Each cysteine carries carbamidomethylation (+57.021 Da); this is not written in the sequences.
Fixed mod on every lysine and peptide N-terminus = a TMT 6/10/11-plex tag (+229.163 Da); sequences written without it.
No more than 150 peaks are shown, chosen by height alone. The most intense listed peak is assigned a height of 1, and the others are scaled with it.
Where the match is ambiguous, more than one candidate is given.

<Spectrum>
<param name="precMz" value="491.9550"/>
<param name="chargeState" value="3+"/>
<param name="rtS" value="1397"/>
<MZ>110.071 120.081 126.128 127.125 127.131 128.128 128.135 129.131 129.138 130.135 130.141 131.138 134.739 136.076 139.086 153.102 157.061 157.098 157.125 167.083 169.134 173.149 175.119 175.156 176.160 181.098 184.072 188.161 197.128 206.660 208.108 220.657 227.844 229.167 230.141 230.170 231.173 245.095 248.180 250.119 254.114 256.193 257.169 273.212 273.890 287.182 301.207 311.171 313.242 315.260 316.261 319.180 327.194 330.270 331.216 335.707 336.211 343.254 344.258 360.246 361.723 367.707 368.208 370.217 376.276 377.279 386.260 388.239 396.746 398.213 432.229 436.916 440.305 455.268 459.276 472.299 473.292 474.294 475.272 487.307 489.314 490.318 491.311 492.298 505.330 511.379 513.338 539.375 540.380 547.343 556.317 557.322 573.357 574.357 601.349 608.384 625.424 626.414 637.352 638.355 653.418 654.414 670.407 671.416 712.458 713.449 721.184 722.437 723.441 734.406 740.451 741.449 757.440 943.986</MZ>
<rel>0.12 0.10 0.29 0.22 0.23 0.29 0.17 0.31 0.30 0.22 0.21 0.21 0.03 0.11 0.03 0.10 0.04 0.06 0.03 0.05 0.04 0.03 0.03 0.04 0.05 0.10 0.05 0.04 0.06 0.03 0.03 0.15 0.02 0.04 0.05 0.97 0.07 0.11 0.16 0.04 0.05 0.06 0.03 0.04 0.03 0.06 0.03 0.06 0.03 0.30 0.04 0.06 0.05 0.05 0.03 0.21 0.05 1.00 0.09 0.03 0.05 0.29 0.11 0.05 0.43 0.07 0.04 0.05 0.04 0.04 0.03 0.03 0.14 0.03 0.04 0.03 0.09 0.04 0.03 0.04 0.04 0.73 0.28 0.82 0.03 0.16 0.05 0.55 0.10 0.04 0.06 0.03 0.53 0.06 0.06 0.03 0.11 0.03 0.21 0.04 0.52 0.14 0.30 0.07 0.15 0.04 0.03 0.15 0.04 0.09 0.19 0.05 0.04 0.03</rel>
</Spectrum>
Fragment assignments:
mz,ion
376.276,y1
490.318,y2
637.352,y3
319.180,y3++
734.406,y4
367.707,y4++
343.254,b1
440.305,b2
539.375,b3
653.418,b4
740.451,b5
473.292,y2-NH3
573.357,y3-CH4SO
287.182,y3-CH4SO++
670.407,y4-CH4SO
335.707,y4-CH4SO++
757.440,y5-CH4SO
722.437,b5-H2O
315.260,a1
511.379,a3
625.424,a4
712.458,a5
169.134,int PV-CO
197.128,int PV
245.095,int PM(ox)
311.171,int PVN
230.170,whole tag
126.128,reporter ion
127.125,reporter ion
127.131,reporter ion
128.128,reporter ion
128.135,reporter ion
129.131,reporter ion
129.138,reporter ion
130.135,reporter ion
130.141,reporter ion
131.138,reporter ion
231.173,whole tag isotope
316.261,a1 isotope
336.211,y4-CH4SO++ isotope
344.258,b1 isotope
368.208,y4++ isotope
377.279,y1 isotope
474.294,y2-NH3 isotope
540.380,b3 isotope
574.357,y3-CH4SO isotope
638.355,y3 isotope
671.416,y4-CH4SO isotope
723.441,b5-H2O isotope
741.449,b5 isotope
Interpretation: LPVNSPM(ox)NK
Estimated probability: 99%
Formula: C59[13C]8H114N14[15N]2O18S | Calculated monoisotopic mass: 1472.8427 Da | Error: +0.3 ppm | Backbone bonds with an ion: 8 of 8 | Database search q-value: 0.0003 | From protein: Chromogranin-A (CHGA, P10645) | Residues: 19-27 | Protein's organism: Homo sapiens | Neutral mass: 1472.843 Da | Peptide ends: one end was not made by the enzyme

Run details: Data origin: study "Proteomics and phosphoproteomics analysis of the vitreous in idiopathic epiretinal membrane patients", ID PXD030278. Sample organism: Homo sapiens. Digest: trypsin. How were the spectra acquired? On Orbitrap Exploris 480, using HCD.